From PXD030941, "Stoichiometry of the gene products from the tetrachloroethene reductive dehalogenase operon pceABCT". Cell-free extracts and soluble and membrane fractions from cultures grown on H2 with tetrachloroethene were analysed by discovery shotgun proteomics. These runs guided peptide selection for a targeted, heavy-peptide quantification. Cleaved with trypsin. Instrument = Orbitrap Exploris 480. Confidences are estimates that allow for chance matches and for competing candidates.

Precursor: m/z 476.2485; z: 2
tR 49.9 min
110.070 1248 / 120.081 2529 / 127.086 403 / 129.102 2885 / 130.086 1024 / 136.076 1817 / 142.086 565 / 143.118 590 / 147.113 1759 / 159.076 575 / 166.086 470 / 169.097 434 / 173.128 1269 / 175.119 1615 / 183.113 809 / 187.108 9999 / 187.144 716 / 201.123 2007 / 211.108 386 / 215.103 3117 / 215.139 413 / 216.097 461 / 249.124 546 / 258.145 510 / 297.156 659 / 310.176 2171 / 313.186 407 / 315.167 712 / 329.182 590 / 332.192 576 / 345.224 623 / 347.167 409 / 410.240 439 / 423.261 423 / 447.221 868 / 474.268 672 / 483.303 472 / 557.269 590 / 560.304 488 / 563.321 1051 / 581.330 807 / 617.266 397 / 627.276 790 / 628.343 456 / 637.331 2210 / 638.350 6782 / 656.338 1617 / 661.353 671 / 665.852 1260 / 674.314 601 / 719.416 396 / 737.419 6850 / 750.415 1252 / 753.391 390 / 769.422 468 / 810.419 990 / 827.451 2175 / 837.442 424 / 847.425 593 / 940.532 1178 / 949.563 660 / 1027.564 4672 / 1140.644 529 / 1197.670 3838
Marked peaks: 175.119 y1 +R, 345.224 y3 +GL, 474.268 y4 +E, 637.331 y5 +Y, 750.415 y6 +L, 837.442 y7 +S, 315.167 b3 +NSL, 297.156 b3-H2O, 136.076 Imm-Y
Likeliest peptide: NSLYEGLR (0.90)
PTMs: none | Molecular formula: C41H66N12O14 | Monoisotopic mass: 950.4821 Da | Error: +0.3 ppm | Matched intensity: 11% | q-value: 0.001 | Order not shown by the fragments: G6-L7